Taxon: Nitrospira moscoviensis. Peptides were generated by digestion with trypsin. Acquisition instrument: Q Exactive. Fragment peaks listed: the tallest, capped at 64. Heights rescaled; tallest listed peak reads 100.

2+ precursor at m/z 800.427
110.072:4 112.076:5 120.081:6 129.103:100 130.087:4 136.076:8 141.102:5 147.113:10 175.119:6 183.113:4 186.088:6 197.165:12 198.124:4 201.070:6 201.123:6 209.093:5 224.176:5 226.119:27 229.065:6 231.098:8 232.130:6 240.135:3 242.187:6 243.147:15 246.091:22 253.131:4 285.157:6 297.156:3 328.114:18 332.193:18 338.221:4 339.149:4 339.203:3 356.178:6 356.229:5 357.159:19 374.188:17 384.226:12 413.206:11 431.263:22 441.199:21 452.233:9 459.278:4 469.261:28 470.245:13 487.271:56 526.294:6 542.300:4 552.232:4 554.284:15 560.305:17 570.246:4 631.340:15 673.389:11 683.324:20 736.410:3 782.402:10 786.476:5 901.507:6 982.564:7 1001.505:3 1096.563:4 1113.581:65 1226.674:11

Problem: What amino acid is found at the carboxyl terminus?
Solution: It is lysine (K).

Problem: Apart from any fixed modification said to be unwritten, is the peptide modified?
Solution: Modifications to report: none.

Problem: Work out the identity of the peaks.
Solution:
| m/z | ion |
|---|---|
| 147.113 | y1 |
| 332.193 | y3 |
| 431.263 | y4 |
| 560.305 | y5 |
| 673.389 | y6 |
| 786.476 | y7 |
| 901.507 | y8 |
| 1113.581 | y10 |
| 1226.674 | y11 |
| 246.091 | b2 |
| 374.188 | b3 |
| 487.271 | b4 |
| 129.103 | y1-H2O |
| 130.087 | y1-NH3 |
| 542.300 | y5-H2O |
| 1096.563 | y10-NH3 |
| 229.065 | b2-NH3 |
| 356.178 | b3-H2O |
| 357.159 | b3-NH3 |
| 469.261 | b4-H2O |
| 470.245 | b4-NH3 |
| 459.278 | a4 |
| 186.088 | internal-GQ |
| 242.187 | internal-KL |
| 243.147 | internal-NK |
| 285.157 | internal-VGQ |
| 328.114 | internal-PDD |
| 356.229 | internal-NKL |
| 441.199 | internal-LPDD |
| 554.284 | internal-PDDII |
| 683.324 | internal-PDDIIE |

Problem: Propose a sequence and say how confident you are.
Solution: MNKLPDDIIEVGQK
ID confidence: almost certain, 99%